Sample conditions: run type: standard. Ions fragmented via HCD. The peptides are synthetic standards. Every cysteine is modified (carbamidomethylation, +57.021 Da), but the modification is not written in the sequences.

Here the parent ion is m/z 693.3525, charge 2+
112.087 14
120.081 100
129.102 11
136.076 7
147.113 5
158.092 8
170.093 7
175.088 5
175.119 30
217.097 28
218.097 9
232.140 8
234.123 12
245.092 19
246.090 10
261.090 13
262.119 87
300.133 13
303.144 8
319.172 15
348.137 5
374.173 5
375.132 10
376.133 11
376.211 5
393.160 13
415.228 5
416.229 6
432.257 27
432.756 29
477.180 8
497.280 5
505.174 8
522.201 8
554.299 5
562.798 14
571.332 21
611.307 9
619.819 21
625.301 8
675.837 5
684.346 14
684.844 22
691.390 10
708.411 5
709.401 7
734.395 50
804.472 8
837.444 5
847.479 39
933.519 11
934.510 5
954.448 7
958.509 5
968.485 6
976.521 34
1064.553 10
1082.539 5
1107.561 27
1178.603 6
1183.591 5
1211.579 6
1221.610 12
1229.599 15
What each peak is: 175.12 is y1 +R, 232.14 is y2 +G, 319.17 is y3 +S, 432.26 is y4 +L, 376.21 is y6^2 +YR, 432.76 is y7^2 +L, 497.28 is y8^2 +E, 562.80 is y9^2 +M, 619.82 is y10^2 +N, 262.12 is b2 +FN, 393.16 is b3 +M, 522.20 is b4 +E, 954.45 is b7 +LYR, 1211.58 is b10 +LSG, 158.09 is y1-NH3, 415.23 is y4-NH3, 571.33 is y5-NH3, 734.40 is y6-NH3, 847.48 is y7-NH3, 976.52 is y8-NH3, 1107.56 is y9-NH3, 1221.61 is y10-NH3, 611.31 is y10-NH3^2, 245.09 is b2-NH3, 376.13 is b3-NH3, 505.17 is b4-NH3, 234.12 is a2, 1183.59 is a10, 684.35 is prec-H2O^2, 684.84 is prec-NH3^2, 218.10 is int. NM-CO, 246.09 is int. NM, 261.09 is int. ME, 374.17 is int. MEL, 375.13 is int. NME, 112.09 is immonium R-NH3, 120.08 is immonium F, 136.08 is immonium Y
Ranking:
  FNMELYRLSGR: 0.99
Modifications: none; Calculated monoisotopic mass: 1384.6922 Da; Precursor error: -1.2 ppm; Observed mass: 1384.690 Da